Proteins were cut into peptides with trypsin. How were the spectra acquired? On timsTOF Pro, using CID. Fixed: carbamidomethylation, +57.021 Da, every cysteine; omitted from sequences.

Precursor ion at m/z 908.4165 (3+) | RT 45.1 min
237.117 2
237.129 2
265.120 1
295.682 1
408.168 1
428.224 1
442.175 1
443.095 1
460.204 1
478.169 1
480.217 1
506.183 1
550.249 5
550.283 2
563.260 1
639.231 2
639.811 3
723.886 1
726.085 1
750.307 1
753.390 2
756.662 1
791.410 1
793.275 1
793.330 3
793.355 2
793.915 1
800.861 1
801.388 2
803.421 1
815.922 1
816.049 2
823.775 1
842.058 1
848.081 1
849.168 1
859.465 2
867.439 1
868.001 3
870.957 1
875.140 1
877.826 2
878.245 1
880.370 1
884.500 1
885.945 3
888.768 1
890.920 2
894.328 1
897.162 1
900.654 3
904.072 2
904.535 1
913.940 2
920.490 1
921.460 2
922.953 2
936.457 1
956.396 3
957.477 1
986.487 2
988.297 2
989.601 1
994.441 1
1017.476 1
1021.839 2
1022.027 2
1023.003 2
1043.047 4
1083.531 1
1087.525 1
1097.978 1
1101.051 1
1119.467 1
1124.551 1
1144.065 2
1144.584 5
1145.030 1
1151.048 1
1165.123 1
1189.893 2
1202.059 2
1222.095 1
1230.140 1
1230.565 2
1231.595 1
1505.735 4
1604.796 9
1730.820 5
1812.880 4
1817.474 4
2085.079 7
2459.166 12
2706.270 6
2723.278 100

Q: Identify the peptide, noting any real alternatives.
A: YTGDSDLQLERINVYYNEASCGR, probability 0.99

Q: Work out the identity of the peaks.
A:
550.249 y5
793.330 y7
956.396 y8
1119.467 y9
801.388 y13++
1730.820 y14
986.487 y16++
2085.079 y17
1144.065 y19++
2459.166 y21
265.120 b2
639.231 b6
880.370 b8
639.811 b11++
1505.735 b13
753.390 b13++
1604.796 b14
1023.003 b17++
1087.525 b18++
913.940 y15-NH3++
506.183 b5-H2O
793.915 b14-H2O++
957.477 b16-NH3++
237.129 a2
2723.278 precursor